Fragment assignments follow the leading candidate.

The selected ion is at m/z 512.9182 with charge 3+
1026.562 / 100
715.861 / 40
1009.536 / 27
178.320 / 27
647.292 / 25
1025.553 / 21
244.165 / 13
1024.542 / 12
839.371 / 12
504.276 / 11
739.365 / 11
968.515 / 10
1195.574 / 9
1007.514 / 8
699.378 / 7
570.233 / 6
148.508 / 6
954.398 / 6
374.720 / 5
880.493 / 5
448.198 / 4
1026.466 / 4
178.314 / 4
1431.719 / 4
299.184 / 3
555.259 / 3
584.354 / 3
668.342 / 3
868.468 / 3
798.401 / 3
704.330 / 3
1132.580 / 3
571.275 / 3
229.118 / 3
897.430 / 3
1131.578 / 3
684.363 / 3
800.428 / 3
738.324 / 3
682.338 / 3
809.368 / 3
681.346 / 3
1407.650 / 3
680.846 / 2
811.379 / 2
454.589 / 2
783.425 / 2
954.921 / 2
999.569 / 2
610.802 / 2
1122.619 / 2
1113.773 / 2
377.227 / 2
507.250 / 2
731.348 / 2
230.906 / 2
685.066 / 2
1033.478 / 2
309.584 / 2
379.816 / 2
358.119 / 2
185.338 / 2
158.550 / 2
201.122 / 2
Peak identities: 244.165 [y2] | 584.354 [z5] | 699.378 [z6] | 800.428 [z7] | 968.515 [z9] | 1131.578 [z10] | 680.846 [z13++] | 647.292 [b12++] | 570.233 [c5] | 738.324 [c7] | 839.371 [c8] | 954.398 [c9] | 1195.574 [c11] | 1407.650 [c13] | 704.330 [c13++] | 1132.580 [z10+H] | 681.346 [z13++ 13C]
Suggested sequence: C[Carbamidomethyl]GATYAPTDLKDPK - 99%
Share of listed intensity explained: 24%; Bonds covered: 9 of 13; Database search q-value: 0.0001; Precursor neutral mass: 1535.733 Da; Order not shown by the fragments: G2-T4, A6-P7, L10-K11

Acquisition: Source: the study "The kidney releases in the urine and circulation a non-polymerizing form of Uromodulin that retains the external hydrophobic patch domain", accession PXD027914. Protease for the digest: trypsin. Fragmentation mode: EThcD.